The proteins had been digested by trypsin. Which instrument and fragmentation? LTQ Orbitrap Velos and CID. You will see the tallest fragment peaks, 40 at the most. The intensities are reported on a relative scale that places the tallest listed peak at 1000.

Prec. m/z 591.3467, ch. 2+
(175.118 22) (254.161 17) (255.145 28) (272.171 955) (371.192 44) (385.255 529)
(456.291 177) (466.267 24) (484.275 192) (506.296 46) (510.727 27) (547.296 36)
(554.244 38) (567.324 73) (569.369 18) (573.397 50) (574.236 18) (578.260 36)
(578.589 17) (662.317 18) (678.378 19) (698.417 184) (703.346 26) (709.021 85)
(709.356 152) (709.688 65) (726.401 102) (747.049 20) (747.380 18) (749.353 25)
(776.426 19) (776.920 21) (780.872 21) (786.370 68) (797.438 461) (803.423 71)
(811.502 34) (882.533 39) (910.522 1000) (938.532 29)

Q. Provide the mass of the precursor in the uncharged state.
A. With 1.00728 as the proton mass, (m/z − 1.00728) × 2 = 1180.679 Da.

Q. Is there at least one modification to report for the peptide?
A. Yes, it is modified: deamidation on Q3 and deamidation on Q7.

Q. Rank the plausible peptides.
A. GIQ[Deamidated]AILQ[Deamidated]AIPR
Posterior probability: 99%

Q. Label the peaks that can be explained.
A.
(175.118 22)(y1) (254.161 17)(y2-H2O) (255.145 28)(y2-NH3) (272.171 955)(y2) (371.192 44)(b4) (385.255 529)(y3)
(456.291 177)(y4) (466.267 24)(b5-H2O) (484.275 192)(b5) (506.296 46)(y9++) (510.727 27)(n/a) (547.296 36)(n/a)
(554.244 38)(n/a) (567.324 73)(n/a) (569.369 18)(n/a) (573.397 50)(n/a) (574.236 18)(n/a) (578.260 36)(n/a)
(578.589 17)(n/a) (662.317 18)(n/a) (678.378 19)(n/a) (698.417 184)(y6) (703.346 26)(n/a) (709.021 85)(n/a)
(709.356 152)(n/a) (709.688 65)(n/a) (726.401 102)(b7) (747.049 20)(n/a) (747.380 18)(n/a) (749.353 25)(n/a)
(776.426 19)(n/a) (776.920 21)(n/a) (780.872 21)(n/a) (786.370 68)(n/a) (797.438 461)(b8) (803.423 71)(n/a)
(811.502 34)(y7) (882.533 39)(y8) (910.522 1000)(b9) (938.532 29)(n/a)